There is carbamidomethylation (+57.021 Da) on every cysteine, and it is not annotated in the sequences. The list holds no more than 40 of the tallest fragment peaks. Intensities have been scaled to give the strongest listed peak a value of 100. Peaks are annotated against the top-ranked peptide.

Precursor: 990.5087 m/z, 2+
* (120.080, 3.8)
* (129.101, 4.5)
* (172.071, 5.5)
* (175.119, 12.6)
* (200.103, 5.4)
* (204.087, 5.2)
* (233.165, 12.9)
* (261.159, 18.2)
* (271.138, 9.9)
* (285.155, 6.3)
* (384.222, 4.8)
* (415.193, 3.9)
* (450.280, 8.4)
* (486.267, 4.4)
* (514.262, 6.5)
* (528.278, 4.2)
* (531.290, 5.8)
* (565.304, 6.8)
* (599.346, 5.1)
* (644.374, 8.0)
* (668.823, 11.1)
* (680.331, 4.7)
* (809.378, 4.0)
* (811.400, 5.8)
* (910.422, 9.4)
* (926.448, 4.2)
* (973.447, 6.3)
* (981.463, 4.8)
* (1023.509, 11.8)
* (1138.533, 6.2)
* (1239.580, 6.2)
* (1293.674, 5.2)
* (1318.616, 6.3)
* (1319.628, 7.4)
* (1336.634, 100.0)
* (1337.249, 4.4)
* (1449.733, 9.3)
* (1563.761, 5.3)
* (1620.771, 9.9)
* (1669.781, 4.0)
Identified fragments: 175.119 y1, 450.280 y3, 565.304 y4, 680.331 y5, 809.378 y6, 910.422 y7, 1023.509 y8, 1138.533 y9, 1239.580 y10, 1336.634 y11, 668.823 y11^2, 1563.761 y13, 1620.771 y14, 261.159 b2, 531.290 b5, 644.374 b6, 1318.616 y11-18, 514.262 b5-17, 233.165 a2, 172.071 internal GN, 271.138 internal VGN, 285.155 internal GNL, 384.222 internal VGNL, 120.080 immonium F, 1319.628 y11-18 isotope
Rank 1: LFVGNLPTDITEDDFKR
Posterior probability: 0.99
Chemical formula: C89H138N22O29; Intensity explained: 79%; Cleavages seen: 14 of 16; Source protein: Paraspeckle component 1 (PSPC1, Q1LZD9); Precursor neutral mass: 1979.003 Da; Residues the ladder does not order: L1-F2, F15-K16

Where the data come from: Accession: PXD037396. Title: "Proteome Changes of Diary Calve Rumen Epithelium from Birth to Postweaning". Species sampled: Bos taurus. Experimental condition: strain: Holstein; material: rumen epithelium. Protease: trypsin. Note that the data were acquired on Q Exactive HF with HCD fragmentation.